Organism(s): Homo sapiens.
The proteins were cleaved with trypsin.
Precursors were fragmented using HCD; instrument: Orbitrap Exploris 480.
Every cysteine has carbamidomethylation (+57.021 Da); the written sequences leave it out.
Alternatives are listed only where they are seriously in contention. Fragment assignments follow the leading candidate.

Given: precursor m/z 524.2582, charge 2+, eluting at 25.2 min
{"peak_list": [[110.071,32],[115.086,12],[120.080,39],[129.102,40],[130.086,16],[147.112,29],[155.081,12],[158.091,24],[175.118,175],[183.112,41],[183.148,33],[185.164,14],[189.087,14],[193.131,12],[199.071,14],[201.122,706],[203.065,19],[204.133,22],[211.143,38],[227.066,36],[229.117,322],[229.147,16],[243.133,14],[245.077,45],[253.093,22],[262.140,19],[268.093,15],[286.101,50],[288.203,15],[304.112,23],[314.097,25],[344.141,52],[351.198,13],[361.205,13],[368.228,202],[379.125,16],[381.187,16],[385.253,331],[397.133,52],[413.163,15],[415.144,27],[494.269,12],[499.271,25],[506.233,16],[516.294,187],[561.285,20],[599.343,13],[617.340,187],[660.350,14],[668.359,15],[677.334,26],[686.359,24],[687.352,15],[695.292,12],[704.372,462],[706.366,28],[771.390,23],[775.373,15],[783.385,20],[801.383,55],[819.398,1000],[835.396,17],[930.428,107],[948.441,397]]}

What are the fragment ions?
* 158.091 = y_1-NH3
* 175.118 = y_1
* 183.148 = int(PI-CO)
* 189.087 = int(ST)
* 201.122 = a_2
* 203.065 = int(DS)
* 211.143 = int(PI)
* 227.066 = int(ED-H2O)
* 229.117 = b_2
* 245.077 = int(ED)
* 286.101 = int(DST-H2O)
* 288.203 = y_2
* 304.112 = int(DST)
* 344.141 = b_3
* 368.228 = y_3-NH3
* 385.253 = y_3
* 413.163 = b_4-H2O
* 499.271 = y_4-NH3
* 516.294 = y_4
* 617.340 = y_5
* 686.359 = y_6-H2O
* 687.352 = y_6-NH3
* 704.372 = y_6
* 801.383 = y_7-H2O
* 819.398 = y_7
* 930.428 = y_8-H2O
* 948.441 = y_8

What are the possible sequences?
VEDSTMPIR
Certainty: secure, 99%

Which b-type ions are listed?
b2 and b3.

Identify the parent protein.
Heterochromatin protein 1-binding protein 3 (HP1BP3, Q5SSJ5), residues 34 to 42.

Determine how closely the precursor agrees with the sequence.
The error is -4.6 ppm relative to the theoretical m/z of 524.2606.

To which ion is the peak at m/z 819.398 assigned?
mz=819.398; ion=y_7; description=the last 7 residues (DSTMPIR), charge 1+